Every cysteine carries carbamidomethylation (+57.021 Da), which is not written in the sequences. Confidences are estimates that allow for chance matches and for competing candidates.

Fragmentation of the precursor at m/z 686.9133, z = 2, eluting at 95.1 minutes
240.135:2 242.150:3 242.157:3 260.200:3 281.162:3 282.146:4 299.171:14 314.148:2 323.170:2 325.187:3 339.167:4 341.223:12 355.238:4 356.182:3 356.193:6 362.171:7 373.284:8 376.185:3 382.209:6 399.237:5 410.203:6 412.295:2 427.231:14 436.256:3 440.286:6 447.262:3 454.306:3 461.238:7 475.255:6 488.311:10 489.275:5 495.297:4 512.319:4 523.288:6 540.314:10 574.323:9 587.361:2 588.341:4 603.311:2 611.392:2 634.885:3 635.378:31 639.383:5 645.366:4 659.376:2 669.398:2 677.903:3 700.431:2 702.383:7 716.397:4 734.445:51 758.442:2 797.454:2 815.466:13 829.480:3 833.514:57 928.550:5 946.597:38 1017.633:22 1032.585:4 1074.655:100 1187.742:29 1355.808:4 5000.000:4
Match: NALGALVVFDLLK
Confidence: weak
Lower-ranked matches: NALGALVVFDILK (weak)
Leucine and isoleucine cannot be told apart here.
Measured neutral mass: 1371.812 Da
Marked peaks for the leading candidate: internal ALG at 242.15, y2 at 260.20, b3-H2O at 281.16, b3-NH3 at 282.15, b3 at 299.17, b4-NH3 at 339.17, b4 at 356.19, internal VFD at 362.17, y3 at 373.28, internal FDL at 376.19, a5 at 399.24, b5-NH3 at 410.20, b5 at 427.23, internal VVFD at 461.24, internal VFDL at 475.26, y4 at 488.31, internal FDLL at 489.28, a6 at 512.32, b6-NH3 at 523.29, b6 at 540.31, a7 at 611.39, y5 at 635.38, b7 at 639.38, precursor-H2O++ at 677.90, y6 at 734.45, y7 at 833.51, y8 at 946.60, y9 at 1017.63, y10 at 1074.66, y11 at 1187.74

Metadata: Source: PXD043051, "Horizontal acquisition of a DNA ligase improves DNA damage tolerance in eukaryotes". Organism(s): Adineta vaga. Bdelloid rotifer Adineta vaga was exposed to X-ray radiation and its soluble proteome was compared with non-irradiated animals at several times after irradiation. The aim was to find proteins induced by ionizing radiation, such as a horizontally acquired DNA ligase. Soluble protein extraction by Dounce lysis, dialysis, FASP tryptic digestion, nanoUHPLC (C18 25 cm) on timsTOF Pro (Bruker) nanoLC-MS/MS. Experimental condition: material: whole animal soluble protein extract. Peptides were generated by digestion with trypsin. Measurements were performed with timsTOF Pro as the instrument.